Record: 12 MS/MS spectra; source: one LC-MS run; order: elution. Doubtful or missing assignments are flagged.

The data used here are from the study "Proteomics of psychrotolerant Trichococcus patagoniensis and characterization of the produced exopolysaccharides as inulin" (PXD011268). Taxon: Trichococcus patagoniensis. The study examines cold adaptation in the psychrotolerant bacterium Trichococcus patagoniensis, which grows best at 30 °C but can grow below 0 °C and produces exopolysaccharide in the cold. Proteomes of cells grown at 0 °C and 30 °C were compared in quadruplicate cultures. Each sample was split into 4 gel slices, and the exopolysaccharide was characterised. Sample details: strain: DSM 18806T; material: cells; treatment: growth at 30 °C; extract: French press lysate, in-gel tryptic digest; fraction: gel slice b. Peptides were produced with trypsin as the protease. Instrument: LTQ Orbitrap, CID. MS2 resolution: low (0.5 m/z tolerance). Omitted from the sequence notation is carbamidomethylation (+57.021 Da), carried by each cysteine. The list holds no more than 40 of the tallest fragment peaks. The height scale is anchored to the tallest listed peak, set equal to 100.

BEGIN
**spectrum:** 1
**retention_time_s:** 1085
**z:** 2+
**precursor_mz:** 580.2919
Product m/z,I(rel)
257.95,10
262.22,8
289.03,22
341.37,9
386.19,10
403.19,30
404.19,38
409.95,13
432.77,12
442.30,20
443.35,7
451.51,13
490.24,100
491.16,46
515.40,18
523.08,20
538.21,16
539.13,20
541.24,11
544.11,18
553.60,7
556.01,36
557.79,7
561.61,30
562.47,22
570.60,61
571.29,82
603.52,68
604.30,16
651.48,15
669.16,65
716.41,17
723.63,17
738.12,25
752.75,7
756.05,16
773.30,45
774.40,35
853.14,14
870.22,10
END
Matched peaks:
m/z 289.03: y(3)+
m/z 403.19: y(4)+
m/z 490.24: y(5)+
m/z 603.52: y(6)+
m/z 716.41: y(7)+
m/z 773.30: y(8)+
m/z 544.11: y(11)++
m/z 257.95: b(3)+
m/z 386.19: b(4)+
m/z 556.01: b(6)+
m/z 669.16: b(7)+
m/z 870.22: b(9)+
m/z 538.21: b(6)-H2O+
m/z 539.13: b(6)-NH3+
m/z 738.12: b(8)-H2O+
m/z 570.60: precursor-H2O++
Sequence: AGEQGLLSNGGR picked at isotope +1 (80%) or AGEQGLLSN(deam)GGR (10%)
Deamidation and a 13C precursor both add about 1 Da.

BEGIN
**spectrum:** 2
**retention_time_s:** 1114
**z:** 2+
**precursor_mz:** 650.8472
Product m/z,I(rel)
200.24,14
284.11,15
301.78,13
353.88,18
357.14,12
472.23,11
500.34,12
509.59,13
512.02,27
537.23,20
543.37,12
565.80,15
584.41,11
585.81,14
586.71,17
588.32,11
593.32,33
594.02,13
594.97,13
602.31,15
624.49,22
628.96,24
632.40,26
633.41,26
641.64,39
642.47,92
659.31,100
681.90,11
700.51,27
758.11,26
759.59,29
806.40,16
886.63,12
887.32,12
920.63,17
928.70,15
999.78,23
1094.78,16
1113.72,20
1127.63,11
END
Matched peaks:
m/z 602.31: y(5)+
m/z 659.31: y(6)+
m/z 886.63: y(8)+
m/z 999.78: y(9)+
m/z 500.34: y(9)++
m/z 593.32: y(11)++
m/z 543.37: b(5)+
m/z 357.14: y(3)-NH3+
m/z 284.11: b(3)-H2O+
m/z 584.41: y(11)-H2O++ or y(5)-H2O+
m/z 641.64: precursor-H2O++
Sequence: N(deam)GEIQVGEVAKR (98%)

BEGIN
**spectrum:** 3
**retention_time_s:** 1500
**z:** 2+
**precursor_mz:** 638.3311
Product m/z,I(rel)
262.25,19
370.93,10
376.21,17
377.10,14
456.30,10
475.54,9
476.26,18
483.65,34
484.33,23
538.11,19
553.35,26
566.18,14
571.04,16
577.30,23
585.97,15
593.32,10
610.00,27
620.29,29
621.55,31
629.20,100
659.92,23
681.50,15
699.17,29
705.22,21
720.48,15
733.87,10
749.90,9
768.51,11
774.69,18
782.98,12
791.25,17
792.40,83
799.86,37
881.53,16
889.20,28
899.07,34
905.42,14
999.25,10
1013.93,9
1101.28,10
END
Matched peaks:
m/z 262.25: y(2)+
m/z 476.26: y(4)+
m/z 577.30: y(5)+
m/z 705.22: y(6)+
m/z 792.40: y(7)+
m/z 905.42: y(8)+
m/z 610.00: y(11)++
m/z 484.33: b(5)+
m/z 699.17: b(7)+
m/z 681.50: b(7)-H2O+
m/z 881.53: b(9)-H2O+
m/z 456.30: a(5)+
m/z 553.35: b(6)-H2O+ or y(10)++
m/z 629.20: precursor-H2O++
Sequence: GLAEISQTVN(deam)SR (95%)

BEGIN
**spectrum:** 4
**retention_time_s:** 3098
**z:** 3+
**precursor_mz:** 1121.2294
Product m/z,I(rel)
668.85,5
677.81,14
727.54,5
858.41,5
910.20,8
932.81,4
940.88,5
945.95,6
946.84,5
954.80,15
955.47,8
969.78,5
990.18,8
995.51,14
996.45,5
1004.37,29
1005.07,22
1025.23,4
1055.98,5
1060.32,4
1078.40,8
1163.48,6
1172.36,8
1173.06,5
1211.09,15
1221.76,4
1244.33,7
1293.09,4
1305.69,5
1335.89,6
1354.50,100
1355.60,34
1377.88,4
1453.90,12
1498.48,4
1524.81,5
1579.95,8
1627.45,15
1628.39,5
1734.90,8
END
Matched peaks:
m/z 1354.50: y(13)+
m/z 677.81: y(13)++
m/z 1524.81: y(15)+
m/z 1734.90: y(17)+
m/z 1060.32: b(10)+
m/z 1498.48: b(13)+
m/z 1627.45: b(14)+
m/z 954.80: b(17)++
m/z 1004.37: b(18)++
m/z 1305.69: b(24)++
m/z 995.51: b(18)-H2O++
m/z 1355.60: y(13)+ isotope
m/z 1628.39: b(14)+ isotope
Sequence: YGEN(deam)GHQTATFYQEPLAVPFSIASAVQLHGK (60%) or YGENGHQ(deam)TATFYQEPLAVPFSIASAVQLHGK (10%) or other (30%)
Positional isomers that this scan does not fully resolve.

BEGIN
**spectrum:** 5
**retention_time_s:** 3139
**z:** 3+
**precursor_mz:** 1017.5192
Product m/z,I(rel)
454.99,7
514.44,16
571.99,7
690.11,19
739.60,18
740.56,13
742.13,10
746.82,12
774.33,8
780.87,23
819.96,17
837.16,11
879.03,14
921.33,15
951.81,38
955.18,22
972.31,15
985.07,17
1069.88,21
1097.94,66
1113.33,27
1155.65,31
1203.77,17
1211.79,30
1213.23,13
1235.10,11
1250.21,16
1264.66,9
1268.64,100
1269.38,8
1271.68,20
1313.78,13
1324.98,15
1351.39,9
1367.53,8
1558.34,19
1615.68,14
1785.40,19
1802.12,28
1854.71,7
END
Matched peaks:
m/z 819.96: y(14)++
m/z 955.18: y(17)++
m/z 1069.88: y(19)++
m/z 1097.94: y(20)++
m/z 1155.65: y(21)++
m/z 1211.79: y(22)++
m/z 1268.64: y(23)++
m/z 1324.98: y(24)++
m/z 921.33: y(25)+++
m/z 1558.34: b(15)+
m/z 1785.40: b(17)+
m/z 1235.10: b(23)++
m/z 837.16: b(8)-H2O+
m/z 1854.71: a(18)+
Sequence: DGDIIILDGLDGDVFINPDEETLAAYKK picked at isotope +1 (90%)

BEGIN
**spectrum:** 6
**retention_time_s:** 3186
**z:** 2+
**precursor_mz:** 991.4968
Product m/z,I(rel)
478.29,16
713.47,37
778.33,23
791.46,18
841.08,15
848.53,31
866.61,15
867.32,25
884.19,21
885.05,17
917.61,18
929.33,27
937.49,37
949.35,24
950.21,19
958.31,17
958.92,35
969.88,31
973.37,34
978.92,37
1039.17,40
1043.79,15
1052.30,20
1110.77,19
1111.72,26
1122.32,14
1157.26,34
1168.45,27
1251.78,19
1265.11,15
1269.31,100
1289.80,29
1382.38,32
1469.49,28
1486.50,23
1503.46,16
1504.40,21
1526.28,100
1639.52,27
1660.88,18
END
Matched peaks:
m/z 1039.17: y(9)+
m/z 1168.45: y(10)+
m/z 1269.31: y(11)+
m/z 1382.38: y(12)+
m/z 1469.49: y(13)+
m/z 1526.28: y(14)+
m/z 1639.52: y(15)+
m/z 1504.40: b(14)+
m/z 1486.50: b(14)-H2O+
Sequence: VNQ(deam)IGSLTETFEAIEMAK (45%) or VN(deam)QIGSLTETFEAIEMAK (40%) or VNQIGSLTETFEAIEMAK picked at isotope +1 (10%)

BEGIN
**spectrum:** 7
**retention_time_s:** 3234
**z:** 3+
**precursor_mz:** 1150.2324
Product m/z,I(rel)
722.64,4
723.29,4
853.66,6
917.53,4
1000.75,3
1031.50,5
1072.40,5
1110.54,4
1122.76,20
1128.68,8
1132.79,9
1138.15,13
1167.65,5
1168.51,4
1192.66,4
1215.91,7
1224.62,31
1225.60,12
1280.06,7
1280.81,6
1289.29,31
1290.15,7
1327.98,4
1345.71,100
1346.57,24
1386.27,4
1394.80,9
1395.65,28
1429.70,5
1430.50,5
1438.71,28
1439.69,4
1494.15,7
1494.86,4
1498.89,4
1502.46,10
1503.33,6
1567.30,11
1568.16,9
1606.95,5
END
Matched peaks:
m/z 1031.50: y(19)++
m/z 1110.54: y(21)++
m/z 1167.65: y(22)++
m/z 1224.62: y(23)++
m/z 1289.29: y(24)++
m/z 1345.71: y(25)++
m/z 1395.65: y(26)++
m/z 1438.71: y(27)++
m/z 1567.30: y(29)++
m/z 1280.06: y(24)-H2O++
m/z 1386.27: y(26)-H2O++
m/z 1429.70: y(27)-H2O++
m/z 1498.89: b(28)-H2O++
m/z 1606.95: b(30)-H2O++
Sequence: QSVEQSVLENNSADLAELAETM(ox)HALGFLSEAK picked at isotope +1 (85%) or other (15%)

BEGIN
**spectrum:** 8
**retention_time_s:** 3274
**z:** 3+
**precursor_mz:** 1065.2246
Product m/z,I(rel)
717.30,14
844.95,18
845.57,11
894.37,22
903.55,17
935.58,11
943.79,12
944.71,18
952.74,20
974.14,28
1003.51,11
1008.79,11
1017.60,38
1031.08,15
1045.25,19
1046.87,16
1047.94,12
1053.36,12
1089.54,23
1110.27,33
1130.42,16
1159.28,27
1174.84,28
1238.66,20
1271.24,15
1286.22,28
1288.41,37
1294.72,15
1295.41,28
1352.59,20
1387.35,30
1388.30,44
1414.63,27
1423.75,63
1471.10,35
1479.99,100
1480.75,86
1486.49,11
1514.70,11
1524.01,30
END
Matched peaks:
m/z 717.30: y(7)+
m/z 974.14: y(9)+
m/z 1045.25: y(10)+
m/z 1159.28: y(11)+
m/z 1288.41: y(12)+
m/z 1387.35: y(13)+
m/z 1486.49: y(14)+
m/z 1130.42: y(22)++
m/z 903.55: b(17)++
m/z 1017.60: b(19)++
m/z 1110.27: b(21)++
m/z 1174.84: b(22)++
m/z 1238.66: b(23)++
m/z 1295.41: b(24)++
m/z 1352.59: b(25)++
m/z 1388.30: b(26)++
m/z 1423.75: b(27)++
m/z 1479.99: b(28)++
m/z 894.37: b(17)-H2O++
m/z 1414.63: b(27)-H2O++
m/z 1471.10: b(28)-H2O++
m/z 1514.70: b(29)-H2O++
m/z 952.74: b(18)++ or y(18)++
Sequence: EKEFLQSAGVSIAQFAVVENAEQLDAAISK picked at isotope +1 (99%)

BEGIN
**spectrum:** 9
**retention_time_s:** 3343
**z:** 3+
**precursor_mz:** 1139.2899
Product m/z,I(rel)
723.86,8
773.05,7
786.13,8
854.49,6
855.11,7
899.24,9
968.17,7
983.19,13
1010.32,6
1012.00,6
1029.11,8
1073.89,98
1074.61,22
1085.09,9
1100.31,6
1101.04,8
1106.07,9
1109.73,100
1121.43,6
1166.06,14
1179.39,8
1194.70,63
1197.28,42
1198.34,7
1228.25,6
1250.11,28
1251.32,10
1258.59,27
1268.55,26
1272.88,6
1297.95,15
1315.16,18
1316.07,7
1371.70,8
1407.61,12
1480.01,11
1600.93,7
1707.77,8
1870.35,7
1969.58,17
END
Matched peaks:
m/z 983.19: y(9)+
m/z 773.05: y(14)++
m/z 968.17: y(18)++
m/z 1073.89: y(20)++
m/z 1109.73: y(21)++
m/z 1166.06: y(22)++
m/z 1194.70: y(23)++
m/z 1258.59: y(24)++
m/z 1315.16: y(25)++
m/z 1371.70: y(26)++
m/z 1407.61: y(27)++
m/z 1600.93: y(31)++
m/z 786.13: b(8)+
m/z 899.24: b(9)+
m/z 1197.28: b(12)+
m/z 1268.55: b(13)+
m/z 1969.58: b(20)+
m/z 1100.31: y(21)-H2O++
m/z 1179.39: b(12)-H2O+
m/z 1250.11: y(24)-NH3++ or y(24)-H2O++
m/z 1198.34: b(12)+ isotope
Sequence: TLTASQAILQGIAPDGGLYVPDHIPALDIALDR picked at isotope +1 (90%)

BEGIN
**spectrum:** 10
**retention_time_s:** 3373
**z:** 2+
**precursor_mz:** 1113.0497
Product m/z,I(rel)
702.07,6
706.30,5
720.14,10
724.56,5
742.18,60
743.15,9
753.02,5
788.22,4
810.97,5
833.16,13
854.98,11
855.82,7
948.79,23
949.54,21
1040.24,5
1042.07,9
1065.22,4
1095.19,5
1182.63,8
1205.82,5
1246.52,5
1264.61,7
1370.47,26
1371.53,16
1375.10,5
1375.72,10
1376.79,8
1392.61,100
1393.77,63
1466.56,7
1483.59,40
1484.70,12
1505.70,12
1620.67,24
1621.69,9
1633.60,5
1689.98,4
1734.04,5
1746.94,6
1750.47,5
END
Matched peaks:
m/z 706.30: y(7)+
m/z 1370.47: y(12)+
m/z 1483.59: y(13)+
m/z 1620.67: y(14)+
m/z 810.97: y(14)++
m/z 948.79: y(16)++
m/z 1042.07: y(18)++
m/z 742.18: b(7)+
m/z 854.98: b(8)+
m/z 1065.22: b(10)+
m/z 1746.94: b(16)+
m/z 1466.56: y(13)-NH3+
m/z 743.15: b(7)+ isotope
m/z 855.82: b(8)+ isotope
m/z 1371.53: y(12)+ isotope
m/z 1484.70: y(13)+ isotope
m/z 1621.69: y(14)+ isotope
Sequence: AAADYLDIPLYQYLGGFNAK plus a sodium ion in place of a proton (+21.982 Da), site not determined (90%)

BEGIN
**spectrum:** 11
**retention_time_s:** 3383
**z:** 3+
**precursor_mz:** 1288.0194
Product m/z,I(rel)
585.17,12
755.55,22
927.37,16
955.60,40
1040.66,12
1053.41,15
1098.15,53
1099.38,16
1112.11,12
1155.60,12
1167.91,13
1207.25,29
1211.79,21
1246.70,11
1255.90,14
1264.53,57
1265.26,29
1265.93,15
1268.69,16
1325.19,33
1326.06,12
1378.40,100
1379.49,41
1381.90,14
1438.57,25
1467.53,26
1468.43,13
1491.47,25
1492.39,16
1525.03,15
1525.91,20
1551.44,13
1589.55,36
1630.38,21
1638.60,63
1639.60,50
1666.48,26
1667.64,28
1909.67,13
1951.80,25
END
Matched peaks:
m/z 1264.53: y(11)+
m/z 1378.40: y(12)+
m/z 1491.47: y(13)+
m/z 1638.60: y(14)+
m/z 1909.67: y(17)+
m/z 955.60: y(17)++
m/z 1098.15: y(20)++
m/z 1155.60: y(21)++
m/z 1211.79: y(22)++
m/z 1268.69: y(23)++
m/z 1325.19: y(24)++
m/z 1381.90: y(25)++
m/z 1467.53: y(27)++
m/z 1589.55: y(29)++
m/z 585.17: b(5)+
m/z 927.37: b(8)+
m/z 1438.57: b(13)+
m/z 1551.44: b(14)+
m/z 1666.48: b(15)+
m/z 1951.80: b(18)+
m/z 1112.11: b(21)++
m/z 1053.41: b(20)-H2O++
m/z 1525.03: y(28)++ or b(28)-H2O++
m/z 1379.49: y(12)+ isotope
m/z 1492.39: y(13)+ isotope
m/z 1639.60: y(14)+ isotope
m/z 1667.64: b(15)+ isotope
Sequence: EITQIVKDGDIIILDGLDGDVFINPDEETLAAYKK picked at isotope +1 (90%)

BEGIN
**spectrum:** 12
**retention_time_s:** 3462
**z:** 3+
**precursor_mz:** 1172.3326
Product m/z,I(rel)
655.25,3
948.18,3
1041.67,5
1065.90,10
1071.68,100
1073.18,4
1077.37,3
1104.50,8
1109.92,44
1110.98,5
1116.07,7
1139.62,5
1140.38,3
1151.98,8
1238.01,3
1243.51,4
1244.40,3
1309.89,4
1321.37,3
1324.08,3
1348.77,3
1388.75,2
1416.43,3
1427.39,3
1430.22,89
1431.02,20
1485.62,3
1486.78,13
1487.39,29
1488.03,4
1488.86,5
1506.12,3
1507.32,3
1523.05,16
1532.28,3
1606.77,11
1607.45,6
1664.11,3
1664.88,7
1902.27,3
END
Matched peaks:
m/z 1116.07: y(22)++
m/z 1151.98: y(23)++
m/z 1430.22: y(28)++
m/z 1487.39: y(29)++
m/z 1523.05: y(30)++
m/z 1606.77: y(32)++
m/z 1109.92: y(33)+++
m/z 655.25: b(7)+
m/z 1388.75: b(28)++
m/z 1488.86: y(14)-H2O+
m/z 1065.90: y(32)-H2O+++
m/z 1071.68: y(32)+++ or y(21)-H2O++
Sequence: SVDPAANPYLALAALLAAGLDGVKNKLEAPAPINR picked at isotope +1 (90%)